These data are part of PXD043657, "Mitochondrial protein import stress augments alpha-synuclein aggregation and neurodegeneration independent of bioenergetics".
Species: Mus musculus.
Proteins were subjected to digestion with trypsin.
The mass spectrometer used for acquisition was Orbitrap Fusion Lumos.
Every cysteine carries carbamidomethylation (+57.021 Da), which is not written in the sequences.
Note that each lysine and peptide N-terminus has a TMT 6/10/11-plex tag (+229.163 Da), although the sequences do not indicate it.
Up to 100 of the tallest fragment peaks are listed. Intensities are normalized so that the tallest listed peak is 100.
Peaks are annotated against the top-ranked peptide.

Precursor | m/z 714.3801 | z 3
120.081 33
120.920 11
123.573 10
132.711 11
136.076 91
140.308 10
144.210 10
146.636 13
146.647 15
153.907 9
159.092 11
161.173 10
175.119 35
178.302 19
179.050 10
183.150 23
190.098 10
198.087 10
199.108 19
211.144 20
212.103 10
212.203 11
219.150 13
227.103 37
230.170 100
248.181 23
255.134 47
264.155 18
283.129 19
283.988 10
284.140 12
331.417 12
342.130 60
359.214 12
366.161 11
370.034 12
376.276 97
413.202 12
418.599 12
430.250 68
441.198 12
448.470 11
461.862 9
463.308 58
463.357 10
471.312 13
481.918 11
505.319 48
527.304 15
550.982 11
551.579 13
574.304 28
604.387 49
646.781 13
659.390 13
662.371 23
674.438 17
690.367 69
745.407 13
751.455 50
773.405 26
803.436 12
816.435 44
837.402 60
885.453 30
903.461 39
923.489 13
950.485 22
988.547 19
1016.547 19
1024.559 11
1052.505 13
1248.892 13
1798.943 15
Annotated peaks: {"230.170": "cleaved tag", "376.276": "y1", "136.076": "imm(Y)", "690.367": "b4", "430.250": "b2", "342.130": "int PED", "837.402": "b5", "751.455": "y4", "604.387": "y3", "505.319": "y2", "120.081": "imm(F)", "773.405": "b5-CH4SO", "662.371": "a4", "950.485": "b6", "527.304": "b3", "441.198": "int PEDV", "359.214": "b1"}
Proposed sequence: EAPYM(+15.99)LPEDVFVEK
ID confidence: 0.99
Not ruled out: none found
Error: +0.8 ppm
Matched intensity: 46%
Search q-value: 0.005
Species: Mus musculus